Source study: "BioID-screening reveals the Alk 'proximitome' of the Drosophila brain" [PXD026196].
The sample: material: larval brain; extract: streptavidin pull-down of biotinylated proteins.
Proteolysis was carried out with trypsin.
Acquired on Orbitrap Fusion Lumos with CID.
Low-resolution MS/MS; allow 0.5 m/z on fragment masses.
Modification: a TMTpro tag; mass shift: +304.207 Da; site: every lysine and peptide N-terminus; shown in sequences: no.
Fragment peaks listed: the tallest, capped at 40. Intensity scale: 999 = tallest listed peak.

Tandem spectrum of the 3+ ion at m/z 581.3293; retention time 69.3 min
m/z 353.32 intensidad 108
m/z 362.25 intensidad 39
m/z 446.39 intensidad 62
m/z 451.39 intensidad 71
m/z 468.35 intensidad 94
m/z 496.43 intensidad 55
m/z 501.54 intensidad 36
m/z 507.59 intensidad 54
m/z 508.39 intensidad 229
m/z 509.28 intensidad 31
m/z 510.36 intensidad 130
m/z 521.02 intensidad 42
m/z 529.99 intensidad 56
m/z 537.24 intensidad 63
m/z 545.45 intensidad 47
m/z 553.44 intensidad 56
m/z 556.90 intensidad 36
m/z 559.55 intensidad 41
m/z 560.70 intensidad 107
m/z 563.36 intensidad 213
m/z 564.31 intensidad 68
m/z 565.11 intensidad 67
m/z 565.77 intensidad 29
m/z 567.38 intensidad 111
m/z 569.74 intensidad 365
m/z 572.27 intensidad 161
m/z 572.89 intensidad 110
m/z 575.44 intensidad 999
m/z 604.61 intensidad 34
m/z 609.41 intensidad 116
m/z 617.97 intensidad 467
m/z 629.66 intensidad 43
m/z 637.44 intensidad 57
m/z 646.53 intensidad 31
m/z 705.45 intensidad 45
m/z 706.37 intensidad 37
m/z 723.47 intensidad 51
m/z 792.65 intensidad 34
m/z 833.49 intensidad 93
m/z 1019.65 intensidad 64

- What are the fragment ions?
  * 362.25 = y(4)^2
* 451.39 = y(1)
* 508.39 = y(2)
* 509.28 = y(2) iso1
* 510.36 = b(6)^2
* 567.38 = b(7)^2
* 569.74 = y(7)^2
* 575.44 = p-18^3
* 609.41 = y(3)
* 617.97 = b(8)^2
* 637.44 = b(9)-18^2
* 646.53 = b(9)^2
* 705.45 = y(4)-18
* 723.47 = y(4)
* 833.49 = b(5)
* 1019.65 = b(6)

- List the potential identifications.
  {"SVLNDWNTGK": "confident"}

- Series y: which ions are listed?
  y1, y2, y3, y4 and y7.